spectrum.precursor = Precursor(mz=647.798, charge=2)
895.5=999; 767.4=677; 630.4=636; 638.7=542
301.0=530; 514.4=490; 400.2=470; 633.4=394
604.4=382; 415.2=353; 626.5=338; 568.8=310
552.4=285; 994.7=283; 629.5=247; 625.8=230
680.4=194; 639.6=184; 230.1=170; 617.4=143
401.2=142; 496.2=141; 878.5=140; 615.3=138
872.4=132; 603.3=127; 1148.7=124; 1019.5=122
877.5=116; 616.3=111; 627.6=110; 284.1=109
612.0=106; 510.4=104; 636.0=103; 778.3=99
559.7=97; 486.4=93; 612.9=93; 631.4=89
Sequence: [+43.0058]-DAAVQSQEFEK
Confidence: 0.85
Alternatives: other, 0.15
Chemical formula: C54H83N15O22
Calculated monoisotopic mass: 1293.5837 Da
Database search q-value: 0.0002
Protein's organism: Bacillus subtilis
Fragment ions: [(552.4, "y4+"), (680.4, "y5+"), (767.4, "y6+"), (895.5, "y7+"), (994.7, "y8+"), (568.8, "y10++"), (230.1, "b2+"), (301.0, "b3+"), (400.2, "b4+"), (615.3, "b6+"), (872.4, "b8+"), (1019.5, "b9+"), (1148.7, "b10+"), (877.5, "y7-H2O+"), (878.5, "y7-NH3+"), (284.1, "b3-NH3+"), (638.7, "precursor-H2O++"), (401.2, "b4+ M+1")]

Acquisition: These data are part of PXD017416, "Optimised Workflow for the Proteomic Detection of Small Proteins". Species of origin: Bacillus subtilis subsp. subtilis str. 168. Conditions of this sample: strain: 168 trp+; material: cells; extract: Lys-C digest; method: LTQ Orbitrap Elite, CID. Fragmentation method: CID. The fragment scans are low resolution (about ±0.5 m/z).